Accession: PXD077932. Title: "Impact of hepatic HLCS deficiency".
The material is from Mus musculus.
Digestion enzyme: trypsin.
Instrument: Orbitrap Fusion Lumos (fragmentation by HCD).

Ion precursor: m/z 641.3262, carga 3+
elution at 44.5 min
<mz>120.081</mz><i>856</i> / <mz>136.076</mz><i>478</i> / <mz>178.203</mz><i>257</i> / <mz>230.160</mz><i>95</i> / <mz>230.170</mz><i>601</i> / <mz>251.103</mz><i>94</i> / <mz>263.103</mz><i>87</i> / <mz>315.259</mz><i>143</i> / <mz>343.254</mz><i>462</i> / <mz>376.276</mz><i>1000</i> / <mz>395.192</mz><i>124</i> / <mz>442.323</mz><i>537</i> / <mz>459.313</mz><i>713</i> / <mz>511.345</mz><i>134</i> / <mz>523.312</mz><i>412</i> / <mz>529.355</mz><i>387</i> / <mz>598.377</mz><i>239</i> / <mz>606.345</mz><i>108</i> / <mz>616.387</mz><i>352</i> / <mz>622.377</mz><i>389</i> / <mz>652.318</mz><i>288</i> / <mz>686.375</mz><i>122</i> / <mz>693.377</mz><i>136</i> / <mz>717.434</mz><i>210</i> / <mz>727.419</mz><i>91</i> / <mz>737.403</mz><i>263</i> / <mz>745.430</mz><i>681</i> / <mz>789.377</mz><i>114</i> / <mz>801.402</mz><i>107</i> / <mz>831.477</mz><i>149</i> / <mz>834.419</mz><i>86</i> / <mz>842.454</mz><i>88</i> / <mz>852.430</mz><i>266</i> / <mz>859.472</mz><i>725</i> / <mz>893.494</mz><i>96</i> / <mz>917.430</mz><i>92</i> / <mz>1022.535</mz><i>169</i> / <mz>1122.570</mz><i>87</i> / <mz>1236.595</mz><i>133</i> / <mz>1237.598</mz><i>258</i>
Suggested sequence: [+229.1629]-LVSSENFDDYM[+15.9949]K[+229.1629]
Estimated confidence: 99%
Alternative assignments: none
Chemical formula: C79[13C]8H134N16[15N]2O28S; Monoisotopic mass: 1920.9545 Da; Mass error: +1.2 ppm; Share of listed intensity explained: 83%; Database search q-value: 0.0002; Protein match: Fatty acid-binding protein, adipocyte (Fabp4, P04117); Position in protein: 11-22; Organism: Mus musculus; Observed mass: 1920.957 Da; Order taken from the database: F7-D8
What each peak is: imm. F (120.081), imm. Y (136.076), whole tag (230.170), internal FD (263.103), a1 (315.259), b1 (343.254), y1 (376.276), b2 (442.323), y2-CH4SO (459.313), b3-H2O (511.345), y2 (523.312), b3 (529.355), b4-H2O (598.377), b4 (616.387), y3-CH4SO (622.377), y3 (686.375), a5 (717.434), b5-H2O (727.419), y4-CH4SO (737.403), b5 (745.430), y4 (801.402), a6 (831.477), b6-NH3 (842.454), y5-CH4SO (852.430), b6 (859.472), b9 (1236.595)